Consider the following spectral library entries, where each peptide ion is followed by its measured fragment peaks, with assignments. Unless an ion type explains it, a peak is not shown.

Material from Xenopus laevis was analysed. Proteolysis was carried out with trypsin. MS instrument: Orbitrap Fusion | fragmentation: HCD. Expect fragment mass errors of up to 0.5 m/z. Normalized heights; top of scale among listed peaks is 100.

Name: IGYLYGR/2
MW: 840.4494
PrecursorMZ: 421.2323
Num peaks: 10
136.02 100 imm Y
143.05 35 a2
171.05 29 b2
175.10 47 y1
255.11 28 y4(2+)
334.19 18 b3
395.21 36 y3
508.19 26 y4
671.29 23 y5
728.32 77 y6
Confidence: confident

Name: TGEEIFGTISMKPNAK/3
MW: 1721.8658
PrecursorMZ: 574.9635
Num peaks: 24
147.07 53 y1
159.00 83 b2
201.15 29 y2-NH3
215.19 35 y4(2+)
260.14 28 a3
288.12 57 b3
314.08 29 y3-H2O
315.05 30 y3-NH3
417.11 32 b4
429.17 100 y4
430.28 39 y4 iso1
444.80 28 y8(2+)
486.25 29 y9-H2O(2+)
523.91 68 y10(2+)
557.27 52 y5
597.36 86 y11(2+)
654.01 42 y12(2+)
688.29 31 y6
709.55 23 y13-H2O(2+)
775.32 93 y7
776.34 48 y7 iso1
888.39 40 y8
1046.49 42 y10
1047.50 28 y10 iso1
Confidence: confident